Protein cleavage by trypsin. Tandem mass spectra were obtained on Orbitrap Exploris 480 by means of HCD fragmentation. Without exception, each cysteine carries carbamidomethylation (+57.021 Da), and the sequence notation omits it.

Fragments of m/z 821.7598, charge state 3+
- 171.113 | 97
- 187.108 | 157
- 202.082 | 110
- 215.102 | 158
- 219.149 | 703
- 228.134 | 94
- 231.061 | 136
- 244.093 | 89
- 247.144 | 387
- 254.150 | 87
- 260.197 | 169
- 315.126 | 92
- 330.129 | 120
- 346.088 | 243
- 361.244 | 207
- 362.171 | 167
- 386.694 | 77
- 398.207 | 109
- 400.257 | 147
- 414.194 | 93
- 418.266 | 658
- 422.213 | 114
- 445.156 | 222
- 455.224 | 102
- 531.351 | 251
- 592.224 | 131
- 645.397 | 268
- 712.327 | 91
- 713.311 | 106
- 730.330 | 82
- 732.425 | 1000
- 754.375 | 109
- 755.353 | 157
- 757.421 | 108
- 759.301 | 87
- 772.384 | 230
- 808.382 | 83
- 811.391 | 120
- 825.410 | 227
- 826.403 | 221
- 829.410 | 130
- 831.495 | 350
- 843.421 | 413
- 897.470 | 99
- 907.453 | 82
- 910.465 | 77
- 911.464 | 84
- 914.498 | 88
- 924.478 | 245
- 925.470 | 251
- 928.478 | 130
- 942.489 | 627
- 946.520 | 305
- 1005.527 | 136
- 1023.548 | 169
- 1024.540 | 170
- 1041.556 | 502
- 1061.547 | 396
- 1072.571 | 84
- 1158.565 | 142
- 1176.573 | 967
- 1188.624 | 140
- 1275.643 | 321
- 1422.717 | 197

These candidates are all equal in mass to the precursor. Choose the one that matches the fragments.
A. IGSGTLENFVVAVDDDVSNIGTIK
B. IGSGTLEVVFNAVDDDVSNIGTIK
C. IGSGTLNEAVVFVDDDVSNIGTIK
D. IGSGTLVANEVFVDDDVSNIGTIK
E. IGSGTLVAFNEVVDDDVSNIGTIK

Selected: C, IGSGTLNEAVVFVDDDVSNIGTIK.

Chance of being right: 0.99
Ions assigned:
171.113  b(2)
187.108  internal VS
202.082  internal SN
215.102  internal VD
219.149  internal VF-CO
228.134  internal LN
231.061  internal DD
244.093  internal NE
247.144  internal VF
260.197  y(2)
330.129  internal VDD
346.088  internal DDD
361.244  y(3)
362.171  internal FVD
398.207  b(5)-H2O
400.257  y(4)-H2O
418.266  y(4)
445.156  internal VDDD
531.351  y(5)
645.397  y(6)
732.425  y(7)
754.375  b(8)-H2O
755.353  b(8)-NH3
772.384  b(8)
825.410  b(9)-H2O
831.495  y(8)
843.421  b(9)
914.498  a(10)
924.478  b(10)-H2O
925.470  b(10)-NH3
942.489  b(10)
946.520  y(9)
1023.548  b(11)-H2O
1024.540  y(19)++
1041.556  b(11)
1061.547  y(10)
1158.565  y(11)-H2O
1176.573  y(11)
1188.624  b(12)
1275.643  y(12)
1422.717  y(13)